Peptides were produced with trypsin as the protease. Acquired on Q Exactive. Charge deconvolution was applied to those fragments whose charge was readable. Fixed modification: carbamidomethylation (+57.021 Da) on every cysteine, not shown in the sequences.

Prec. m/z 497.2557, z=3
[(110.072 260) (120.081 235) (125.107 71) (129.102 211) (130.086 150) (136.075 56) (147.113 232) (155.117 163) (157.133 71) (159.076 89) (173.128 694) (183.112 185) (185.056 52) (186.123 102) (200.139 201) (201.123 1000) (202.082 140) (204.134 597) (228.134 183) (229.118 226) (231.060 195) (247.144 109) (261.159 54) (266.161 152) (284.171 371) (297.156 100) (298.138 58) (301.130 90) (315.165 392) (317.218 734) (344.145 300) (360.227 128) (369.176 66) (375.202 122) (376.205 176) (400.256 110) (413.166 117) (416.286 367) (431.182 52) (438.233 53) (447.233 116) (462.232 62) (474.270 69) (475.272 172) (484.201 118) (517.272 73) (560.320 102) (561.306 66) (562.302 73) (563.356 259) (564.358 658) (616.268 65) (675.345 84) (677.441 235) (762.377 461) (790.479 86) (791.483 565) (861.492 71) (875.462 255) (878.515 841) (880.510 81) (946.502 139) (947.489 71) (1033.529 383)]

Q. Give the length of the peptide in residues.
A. Length: 13 residues.

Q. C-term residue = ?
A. Lysine (K)

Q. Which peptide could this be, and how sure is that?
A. IDDISALSDLYHK (99%)

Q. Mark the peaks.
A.
110.072	Imm-H
129.102	y1-H2O
130.086	y1-NH3
136.075	Imm-Y
147.113	y1
201.123	a2
229.118	b2
266.161	y2-H2O
284.171	y2
344.145	b3
438.233	y7++
447.233	y3
517.272	y9++
560.320	y4
675.345	y5
762.377	y6
875.462	y7
946.502	y8
1033.529	y9

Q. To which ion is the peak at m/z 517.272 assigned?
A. m/z 517.272 is due to y9++, that is, the last 9 residues (SALSDLYHK), charge 2+.

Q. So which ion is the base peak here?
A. The signal at m/z 201.123 is annotated a2: the first 2 residues (ID), charge 1+, minus CO.